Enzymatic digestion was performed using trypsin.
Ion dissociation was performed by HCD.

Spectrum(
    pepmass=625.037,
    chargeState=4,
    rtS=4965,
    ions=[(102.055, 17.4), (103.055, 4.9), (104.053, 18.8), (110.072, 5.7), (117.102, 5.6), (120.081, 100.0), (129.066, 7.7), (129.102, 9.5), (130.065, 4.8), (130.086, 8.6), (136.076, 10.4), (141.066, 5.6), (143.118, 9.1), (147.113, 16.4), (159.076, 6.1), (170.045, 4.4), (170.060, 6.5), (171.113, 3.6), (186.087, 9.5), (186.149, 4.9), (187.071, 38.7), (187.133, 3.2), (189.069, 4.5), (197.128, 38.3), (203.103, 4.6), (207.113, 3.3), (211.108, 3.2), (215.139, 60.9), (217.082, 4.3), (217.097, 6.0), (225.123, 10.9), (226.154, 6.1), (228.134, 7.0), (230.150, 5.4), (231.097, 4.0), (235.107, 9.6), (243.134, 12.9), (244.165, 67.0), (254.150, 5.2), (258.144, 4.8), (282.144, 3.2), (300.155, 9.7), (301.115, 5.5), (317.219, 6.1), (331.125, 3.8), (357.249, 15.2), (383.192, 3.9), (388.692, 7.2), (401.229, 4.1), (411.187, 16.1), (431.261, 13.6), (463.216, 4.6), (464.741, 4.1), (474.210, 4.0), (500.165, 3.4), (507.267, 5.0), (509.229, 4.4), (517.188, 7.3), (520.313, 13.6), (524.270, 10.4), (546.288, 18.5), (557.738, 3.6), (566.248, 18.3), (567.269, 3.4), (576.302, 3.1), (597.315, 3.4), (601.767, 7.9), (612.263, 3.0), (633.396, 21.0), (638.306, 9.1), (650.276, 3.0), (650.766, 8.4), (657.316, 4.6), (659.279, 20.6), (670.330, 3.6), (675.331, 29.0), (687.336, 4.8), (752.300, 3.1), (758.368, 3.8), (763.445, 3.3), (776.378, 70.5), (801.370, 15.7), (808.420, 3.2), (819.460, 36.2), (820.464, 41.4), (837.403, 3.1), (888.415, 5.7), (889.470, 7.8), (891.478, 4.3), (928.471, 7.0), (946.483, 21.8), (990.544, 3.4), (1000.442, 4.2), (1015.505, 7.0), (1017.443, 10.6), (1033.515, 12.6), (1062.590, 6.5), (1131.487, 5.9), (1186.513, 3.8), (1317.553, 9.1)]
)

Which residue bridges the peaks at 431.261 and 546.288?
The separation is 115.027, consistent with aspartate (D) at residue mass 115.027.

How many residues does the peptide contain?
Length: 23 residues.

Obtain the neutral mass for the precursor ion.
M = (m/z − 1.00728) × 4 = 2496.119 Da.

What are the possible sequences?
  MGIQHAYSENADFSGLTEDNGLK	99%

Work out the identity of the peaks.
102.055 [Imm-E] | 104.053 [Imm-M] | 110.072 [Imm-H] | 120.081 [Imm-F] | 129.102 [y(1)-18] | 130.086 [y(1)-17] | 136.076 [Imm-Y] | 143.118 [internal GI-28] | 147.113 [y(1)] | 159.076 [internal AD-28] | 171.113 [internal GI] | 186.087 [internal NA] | 187.071 [internal AD] | 189.069 [b(2)] | 197.128 [internal LT-18] | 203.103 [internal TE-28] | 207.113 [internal AY-28] | 215.139 [internal LT] | 217.082 [internal SE] | 231.097 [internal TE] | 235.107 [internal AY] | 258.144 [internal SGL] | 301.115 [internal NAD] | 317.219 [y(3)] | 331.125 [internal SEN] | 388.692 [y(7)^2+] | 431.261 [y(4)] | 464.741 [y(9)-18^2+] | 509.229 [b(9)^2+] | 546.288 [y(5)] | 557.738 [b(10)-17^2+] | 566.248 [b(10)^2+] | 567.269 [b(5)] | 601.767 [b(11)^2+] | 638.306 [b(6)] | 650.276 [b(12)-18^2+] | 650.766 [b(12)-17^2+] | 657.316 [y(6)-18] | 659.279 [b(12)^2+] | 675.331 [y(6)] | 758.368 [y(7)-18] | 776.378 [y(7)] | 801.370 [b(7)] | 889.470 [y(8)] | 928.471 [y(9)-18] | 946.483 [y(9)] | 1015.505 [y(10)-18] | 1017.443 [b(9)] | 1033.515 [y(10)] | 1131.487 [b(10)] | 1317.553 [b(12)]

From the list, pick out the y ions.
y1, y3, y4, y5, y6, y7, y8, y9 and y10.

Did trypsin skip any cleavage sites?
It has none.

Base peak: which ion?
The signal at m/z 120.081 is annotated Imm-F: the immonium ion of phenylalanine.